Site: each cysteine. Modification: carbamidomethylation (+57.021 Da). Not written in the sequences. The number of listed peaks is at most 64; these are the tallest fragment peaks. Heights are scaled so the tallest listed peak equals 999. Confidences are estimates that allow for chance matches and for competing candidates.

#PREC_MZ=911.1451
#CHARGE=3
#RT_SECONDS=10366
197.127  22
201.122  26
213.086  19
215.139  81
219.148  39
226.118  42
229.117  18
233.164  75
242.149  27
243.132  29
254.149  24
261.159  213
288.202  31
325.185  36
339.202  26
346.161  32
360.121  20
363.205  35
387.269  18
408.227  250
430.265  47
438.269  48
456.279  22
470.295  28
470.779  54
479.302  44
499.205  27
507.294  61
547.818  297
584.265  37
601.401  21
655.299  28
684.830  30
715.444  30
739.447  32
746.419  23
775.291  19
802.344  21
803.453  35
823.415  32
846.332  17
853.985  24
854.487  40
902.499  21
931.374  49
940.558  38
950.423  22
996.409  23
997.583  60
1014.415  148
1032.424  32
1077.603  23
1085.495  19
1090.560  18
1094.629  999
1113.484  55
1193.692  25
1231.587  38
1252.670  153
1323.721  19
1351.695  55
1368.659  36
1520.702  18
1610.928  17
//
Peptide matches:
  IFFVPAAGGTEAM[+15.9949]ETVPGPQNTIVLR | firm
PTMs: oxidation on M13 | Molecular formula: C123H195N31O37S | Monoisotopic mass: 2730.4051 Da | Error: +3.1 ppm | Matched intensity: 65% | Cleavages seen: 14 of 25 | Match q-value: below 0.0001 | Organism: Danio rerio
Ion assignments:
197.127: internal VP
201.122: internal TV
215.139: internal TI
226.118: internal PQ
233.164: a2+
254.149: internal VPG
261.159: b2+
288.202: y2+
339.202: internal VPAA
387.269: y3+
408.227: b3+
470.779: y8++
479.302: a4+
507.294: b4+
547.818: y10++
601.401: y5+
715.444: y6+
746.419: b7+
803.453: b8+
940.558: y8+
997.583: y9+
1077.603: y10-NH3+
1090.560: b11+
1094.629: y10+
1193.692: y11+
1520.702: b15-H2O+

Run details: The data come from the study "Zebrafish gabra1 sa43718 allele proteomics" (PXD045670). The biological material was derived from Danio rerio. Experimental condition: material: whole brain homogenate. Protein cleavage by trypsin. Instrument: Q Exactive.